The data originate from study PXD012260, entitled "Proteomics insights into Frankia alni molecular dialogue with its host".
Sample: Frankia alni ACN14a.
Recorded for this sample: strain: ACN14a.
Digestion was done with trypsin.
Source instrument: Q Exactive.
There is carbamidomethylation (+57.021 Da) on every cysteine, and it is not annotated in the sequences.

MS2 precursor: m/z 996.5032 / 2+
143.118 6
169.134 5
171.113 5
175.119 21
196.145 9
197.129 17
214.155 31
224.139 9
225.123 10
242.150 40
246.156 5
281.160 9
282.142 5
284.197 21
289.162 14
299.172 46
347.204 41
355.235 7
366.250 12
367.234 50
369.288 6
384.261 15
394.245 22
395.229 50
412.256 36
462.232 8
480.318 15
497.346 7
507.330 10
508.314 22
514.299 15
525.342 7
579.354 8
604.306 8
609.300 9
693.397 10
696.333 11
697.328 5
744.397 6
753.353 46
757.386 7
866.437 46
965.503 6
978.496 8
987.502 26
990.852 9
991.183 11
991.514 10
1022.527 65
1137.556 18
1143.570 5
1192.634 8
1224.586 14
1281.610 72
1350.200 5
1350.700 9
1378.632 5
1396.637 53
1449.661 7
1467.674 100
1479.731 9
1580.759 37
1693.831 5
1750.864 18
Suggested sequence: QLGLIADGSDGVLGSFDTAR
Certainty: 99%
Formula: C85H138N24O31 | Calculated mass: 1990.9960 Da | Share of listed intensity explained: 80% | Backbone bonds with an ion: 18 of 19 | From protein: SsuA/THI5-like domain-containing protein (FRAAL0148, Q0RUB6) | Residues: 297-316 | Species: Frankia alni | Observed mass: 1990.992 Da
Peak annotations: y1 at 175.119, y2 at 246.156, y3 at 347.204, y4 at 462.232, y5 at 609.300, y6 at 696.333, y7 at 753.353, y8 at 866.437, y9 at 965.503, y10 at 1022.527, y11 at 1137.556, y12 at 1224.586, y13 at 1281.610, y14 at 1396.637, y15 at 1467.674, y16 at 1580.759, y17 at 1693.831, y18 at 1750.864, b2 at 242.150, b3 at 299.172, b4 at 412.256, b5 at 525.342, y14-H2O at 1378.632, y15-H2O at 1449.661, b2-H2O at 224.139, b2-NH3 at 225.123, b3-H2O at 281.160, b3-NH3 at 282.142, b4-H2O at 394.245, b4-NH3 at 395.229, b5-H2O at 507.330, b5-NH3 at 508.314, b6-NH3 at 579.354, b7-H2O at 693.397, a2 at 214.155, a4 at 384.261, a5 at 497.346, p-H2O 2+ at 987.502, LG-CO internal at 143.118, LG internal at 171.113, LGL internal at 284.197, GLIA internal at 355.235